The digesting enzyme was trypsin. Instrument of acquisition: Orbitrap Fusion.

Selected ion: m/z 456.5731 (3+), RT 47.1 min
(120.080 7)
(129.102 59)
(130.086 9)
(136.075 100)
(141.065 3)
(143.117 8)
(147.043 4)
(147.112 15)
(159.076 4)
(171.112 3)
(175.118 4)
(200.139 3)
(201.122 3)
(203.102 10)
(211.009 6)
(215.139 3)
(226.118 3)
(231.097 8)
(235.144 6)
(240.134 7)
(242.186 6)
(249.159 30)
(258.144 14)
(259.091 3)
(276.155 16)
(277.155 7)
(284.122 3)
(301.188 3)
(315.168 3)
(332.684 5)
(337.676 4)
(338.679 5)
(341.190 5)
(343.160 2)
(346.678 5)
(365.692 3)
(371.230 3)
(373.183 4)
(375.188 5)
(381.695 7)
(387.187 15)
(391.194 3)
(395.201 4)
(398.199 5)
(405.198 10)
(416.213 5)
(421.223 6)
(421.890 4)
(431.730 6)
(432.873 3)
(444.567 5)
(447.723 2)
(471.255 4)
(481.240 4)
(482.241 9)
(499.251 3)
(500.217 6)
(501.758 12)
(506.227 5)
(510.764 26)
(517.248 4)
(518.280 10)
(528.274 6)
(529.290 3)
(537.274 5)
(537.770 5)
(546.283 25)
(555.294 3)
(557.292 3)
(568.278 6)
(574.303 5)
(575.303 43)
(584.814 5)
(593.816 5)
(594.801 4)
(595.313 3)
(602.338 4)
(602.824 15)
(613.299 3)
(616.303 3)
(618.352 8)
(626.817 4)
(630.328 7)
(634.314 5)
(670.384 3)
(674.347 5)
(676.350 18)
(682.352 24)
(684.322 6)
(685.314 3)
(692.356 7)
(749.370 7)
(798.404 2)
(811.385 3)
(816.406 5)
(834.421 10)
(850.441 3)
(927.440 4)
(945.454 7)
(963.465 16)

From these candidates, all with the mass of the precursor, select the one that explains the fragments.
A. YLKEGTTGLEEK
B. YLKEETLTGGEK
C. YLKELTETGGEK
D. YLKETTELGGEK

Chosen: A (YLKEGTTGLEEK). The b and y ion matches total 17 for A, 9 for B, 9 for C and 9 for D.

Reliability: 99%
Peak identities:
y1-H2O: 129.102
y1-NH3: 130.086
imm Y: 136.075
int(GT-H2O): 141.065
int(GL-CO): 143.117
y1: 147.112
int(GT): 159.076
int(GL): 171.112
y3++: 203.102
int(EE-CO): 231.097
int(LK): 242.186
a2: 249.159
y2-H2O: 258.144
int(EE): 259.091
y2: 276.155
b2: 277.155
int(KEG): 315.168
b6-H2O++: 337.676
y6++: 338.679
b6++: 346.678
int(LKE): 371.230
y3-H2O: 387.187
y3: 405.198
int(KEGT): 416.213
y9++: 482.241
y4: 518.280
y10-H2O++: 537.274
b10-H2O++: 537.770
y10++: 546.283
y5-H2O: 557.292
y5: 575.303
y11-H2O++: 593.816
y11++: 602.824
b6-H2O: 674.347
y6: 676.350
b6: 692.356
y8-H2O: 816.406
y8: 834.421
b8: 850.441
y9-H2O: 945.454
y9: 963.465